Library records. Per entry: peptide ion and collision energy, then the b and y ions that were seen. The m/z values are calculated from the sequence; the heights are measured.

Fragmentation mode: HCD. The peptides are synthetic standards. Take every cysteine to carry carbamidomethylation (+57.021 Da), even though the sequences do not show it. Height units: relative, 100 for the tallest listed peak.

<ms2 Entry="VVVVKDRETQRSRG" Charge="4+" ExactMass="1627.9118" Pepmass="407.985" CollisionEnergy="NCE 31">
<mzs>199.144 330.513 352.694 411.553 444.576 477.599 495.265 510.622 616.826 666.361</mzs>
<intensities>7 3 4 3 16 100 6 52 2 3</intensities>
<label>"b2+" "y8+++" "y6++" "y10+++" "y11+++" "y12+++" "y8++" "y13+++" "y10++" "y11++"</label>
</ms2>

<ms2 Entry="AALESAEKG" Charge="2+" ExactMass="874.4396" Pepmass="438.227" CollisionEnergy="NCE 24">
<mzs>143.081 204.134 256.166 333.177 367.190 385.208 402.709 404.214 491.246 620.289 733.373 804.410</mzs>
<intensities>56 15 23 5 62 9 5 11 73 77 100 19</intensities>
<label>"b2+" "y2+" "b3+" "y3+" "y7++" "b4+" "y8++" "y4+" "y5+" "y6+" "y7+" "y8+"</label>
</ms2>

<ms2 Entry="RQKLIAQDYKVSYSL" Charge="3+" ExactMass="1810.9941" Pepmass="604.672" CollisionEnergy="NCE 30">
<mzs>132.102 219.134 263.677 285.167 320.219 355.737 382.197 413.262 419.767 477.280 526.346 558.812 622.859 639.430 672.393 696.393 710.467 715.909 797.441 838.526 840.957 859.456 953.553 974.483 1102.542 1116.616 1173.579</mzs>
<intensities>64 100 10 5 19 7 5 14 9 31 22 12 26 31 26 10 19 40 28 7 28 12 10 19 9 9 7</intensities>
<label>"y1+" "y2+" "b4++" "b2+" "b5++" "b6++" "y3+" "b3+" "b7++" "b8++" "b4+" "b9++" "b10++" "b5+" "b11++" "y6+" "b6+" "b12++" "b13++" "b7+" "b14++" "y7+" "b8+" "y8+" "y9+" "b9+" "y10+"</label>
</ms2>

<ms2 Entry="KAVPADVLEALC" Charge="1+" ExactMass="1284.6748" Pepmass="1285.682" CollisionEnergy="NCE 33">
<mzs>179.048 200.139 292.133 299.208 363.170 396.261 467.298 492.212 582.325 605.296 681.393 704.365 794.477 923.520 987.482 994.557 1086.550 1107.641</mzs>
<intensities>15 5 11 66 6 4 30 5 100 5 92 3 72 63 35 80 5 62</intensities>
<label>"y1+" "b2+" "y2+" "b3+" "y3+" "b4+" "b5+" "y4+" "b6+" "y5+" "b7+" "y6+" "b8+" "b9+" "y9+" "b10+" "y10+" "b11+"</label>
</ms2>

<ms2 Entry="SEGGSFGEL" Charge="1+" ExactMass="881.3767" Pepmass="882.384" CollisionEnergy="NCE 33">
<mzs>132.102 217.082 261.145 274.103 318.166 331.125 418.157 465.234 565.225 666.309 751.289</mzs>
<intensities>13 100 21 59 40 76 54 44 13 12 15</intensities>
<label>"y1+" "b2+" "y2+" "b3+" "y3+" "b4+" "b5+" "y4+" "b6+" "y7+" "b8+"</label>
</ms2>

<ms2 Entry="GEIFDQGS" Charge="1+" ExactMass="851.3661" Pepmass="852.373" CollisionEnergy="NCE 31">
<mzs>106.050 187.071 291.130 300.155 406.157 447.224 553.225 562.251 690.309</mzs>
<intensities>12 42 20 100 15 16 8 12 8</intensities>
<label>"y1+" "b2+" "y3+" "b3+" "y4+" "b4+" "y5+" "b5+" "b6+"</label>
</ms2>

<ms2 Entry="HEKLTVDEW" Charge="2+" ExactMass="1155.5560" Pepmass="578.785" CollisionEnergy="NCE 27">
<mzs>205.097 267.109 334.140 395.204 412.219 449.167 476.740 508.288 609.336 708.404 823.431 890.462 952.473 1019.504</mzs>
<intensities>100 23 16 4 41 9 77 16 14 36 37 23 76 22</intensities>
<label>"y1+" "b2+" "y2+" "b3+" "b7++" "y3+" "b8++" "b4+" "b5+" "b6+" "b7+" "y7+" "b8+" "y8+"</label>
</ms2>

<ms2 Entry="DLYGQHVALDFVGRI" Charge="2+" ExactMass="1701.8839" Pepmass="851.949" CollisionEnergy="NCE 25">
<mzs>229.118 345.224 392.182 444.293 449.203 563.822 577.262 591.361 656.362 706.388 714.321 737.894 786.402 794.436 813.389 819.472 884.426 890.509 989.578 997.510 1112.537 1126.637 1259.605 1311.717 1358.674</mzs>
<intensities>14 27 16 8 8 29 10 52 37 29 39 54 30 39 63 23 18 100 47 16 32 51 8 16 8</intensities>
<label>"b2+" "y3+" "b3+" "y4+" "b4+" "y10++" "b5+" "y5+" "y12++" "y6+" "b6+" "y13++" "b14++" "y14++" "b7+" "y7+" "b8+" "y8+" "y9+" "b9+" "b10+" "y10+" "b11+" "y12+" "b12+"</label>
</ms2>

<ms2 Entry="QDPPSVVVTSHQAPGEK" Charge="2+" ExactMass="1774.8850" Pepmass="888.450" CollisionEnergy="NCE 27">
<mzs>244.093 341.146 430.230 501.267 624.299 629.325 718.381 723.367 766.384 766.907 824.420 853.416 954.464 1053.532 1152.601 1251.669 1338.701 1346.670 1435.754 1532.807</mzs>
<intensities>2 2 9 3 2 1 2 2 2 100 2 3 5 6 7 2 1 1 3 2</intensities>
<label>"b2+" "b3+" "y4+" "y5+" "b6+" "y6+" "y14++" "b7+" "y7+" "y15++" "y16++" "y8+" "y9+" "y10+" "y11+" "y12+" "y13+" "b13+" "y14+" "y15+"</label>
</ms2>

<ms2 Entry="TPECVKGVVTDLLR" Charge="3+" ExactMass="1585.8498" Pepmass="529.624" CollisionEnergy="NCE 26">
<mzs>175.119 199.108 288.203 309.184 328.150 358.719 386.687 401.287 436.221 485.755 488.181 500.811 516.314 536.279 550.345 587.249 593.792 617.362 630.361 650.334 694.882 715.344 716.430 743.408 772.366 815.499 871.434 872.520 970.503 1000.615</mzs>
<intensities>4 16 4 11 7 9 2 20 20 13 4 9 36 4 9 11 9 100 31 4 76 9 51 62 7 4 20 18 7 4</intensities>
<label>"y1+" "b2+" "y2+" "y5++" "b3+" "y6++" "b7++" "y3+" "b8++" "b9++" "b4+" "y9++" "y4+" "b10++" "y10++" "b5+" "b11++" "y5+" "y11++" "b12++" "y12++" "b6+" "y6+" "y13++" "b7+" "y7+" "b8+" "y8+" "b9+" "y9+"</label>
</ms2>